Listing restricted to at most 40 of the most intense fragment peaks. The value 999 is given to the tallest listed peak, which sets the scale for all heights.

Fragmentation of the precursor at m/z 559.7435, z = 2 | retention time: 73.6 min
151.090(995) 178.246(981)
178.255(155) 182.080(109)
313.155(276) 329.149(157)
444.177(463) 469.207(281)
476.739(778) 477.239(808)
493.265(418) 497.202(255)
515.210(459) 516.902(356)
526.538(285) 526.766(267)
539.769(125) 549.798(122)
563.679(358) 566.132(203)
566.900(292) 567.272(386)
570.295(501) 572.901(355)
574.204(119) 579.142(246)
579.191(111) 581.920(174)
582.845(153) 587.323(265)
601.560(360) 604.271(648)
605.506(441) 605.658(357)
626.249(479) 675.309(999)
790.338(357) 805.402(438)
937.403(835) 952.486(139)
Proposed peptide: QEQAFADFY
Estimated probability: 95%
Also possible: none in contention
Mods: none
Formula: C52H67N11O17
Calculated monoisotopic mass: 1117.4716 Da
Precursor mass error: +0.7 ppm
Intensity explained: 28%
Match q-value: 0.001
Protein: Sorting nexin-2 (SNX2, O60749)
Measured neutral mass: 1117.472 Da
Residues whose order the peaks leave open: Q1-F5
Annotation:
- y1, 182.080
- y2, 329.149
- y3, 444.177
- y4-H2O, 497.202
- y4, 515.210
- b5, 604.271
- b6, 675.309
- b7, 790.338
- b8, 937.403

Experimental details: The sample originates from Homo sapiens. Sample details: material: CD34-enriched hematopoietic progenitor cells from mobilized blood; clinical group: benign (no hematological malignancy); extract: HLA class I peptides (W6/32 immunoaffinity); method: nano-LC-MS/MS, Orbitrap Fusion Lumos, CID, positive. The workflow contained no protease digestion step. MS2 fragmentation method: CID.